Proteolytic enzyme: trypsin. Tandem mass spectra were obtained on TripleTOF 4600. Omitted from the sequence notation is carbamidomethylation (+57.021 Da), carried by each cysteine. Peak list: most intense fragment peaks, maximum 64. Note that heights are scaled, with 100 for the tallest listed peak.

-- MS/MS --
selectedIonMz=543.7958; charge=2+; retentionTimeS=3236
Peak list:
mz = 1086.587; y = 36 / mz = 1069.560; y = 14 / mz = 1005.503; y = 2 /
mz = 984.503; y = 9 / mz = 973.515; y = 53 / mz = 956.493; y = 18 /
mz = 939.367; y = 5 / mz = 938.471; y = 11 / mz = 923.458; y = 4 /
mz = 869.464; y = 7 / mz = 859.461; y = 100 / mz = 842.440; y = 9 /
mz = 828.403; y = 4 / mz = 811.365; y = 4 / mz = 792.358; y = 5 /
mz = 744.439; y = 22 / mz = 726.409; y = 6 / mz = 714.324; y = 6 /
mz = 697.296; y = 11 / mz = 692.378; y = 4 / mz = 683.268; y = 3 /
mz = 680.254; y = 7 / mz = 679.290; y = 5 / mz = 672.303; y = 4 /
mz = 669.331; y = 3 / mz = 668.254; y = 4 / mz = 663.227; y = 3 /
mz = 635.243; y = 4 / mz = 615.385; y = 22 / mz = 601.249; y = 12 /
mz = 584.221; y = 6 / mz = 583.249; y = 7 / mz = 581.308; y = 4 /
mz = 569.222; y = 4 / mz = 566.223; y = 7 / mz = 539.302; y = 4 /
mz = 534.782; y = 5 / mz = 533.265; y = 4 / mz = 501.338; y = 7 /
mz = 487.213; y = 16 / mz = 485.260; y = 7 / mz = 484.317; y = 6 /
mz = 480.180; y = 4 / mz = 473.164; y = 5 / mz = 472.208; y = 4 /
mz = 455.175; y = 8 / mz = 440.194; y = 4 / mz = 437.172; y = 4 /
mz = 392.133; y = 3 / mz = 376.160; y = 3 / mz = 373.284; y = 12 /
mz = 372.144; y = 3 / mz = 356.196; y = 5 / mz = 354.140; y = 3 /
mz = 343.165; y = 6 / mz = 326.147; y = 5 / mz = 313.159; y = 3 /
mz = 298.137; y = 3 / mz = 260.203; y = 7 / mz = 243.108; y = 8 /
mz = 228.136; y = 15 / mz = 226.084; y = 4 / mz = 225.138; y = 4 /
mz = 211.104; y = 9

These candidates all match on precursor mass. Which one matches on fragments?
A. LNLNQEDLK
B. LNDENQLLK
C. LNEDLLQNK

B, peptide LNDENQLLK. Matching the b and y ions to the spectrum gives 2 for A, 8 for B and 4 for C.

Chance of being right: 0.99
Peak annotations: {"y2": 260.203, "y3": 373.284, "y4": 501.338, "y5": 615.385, "y6": 744.439, "y7": 859.461, "y8": 973.515, "b2": 228.136, "b3": 343.165, "b4": 472.208, "y4-NH3": 484.317, "y7-NH3": 842.440, "b5-NH3": 569.222, "b8-NH3": 923.458, "prec": 1086.587, "int. NQL": 356.196, "int. NDEN": 473.164}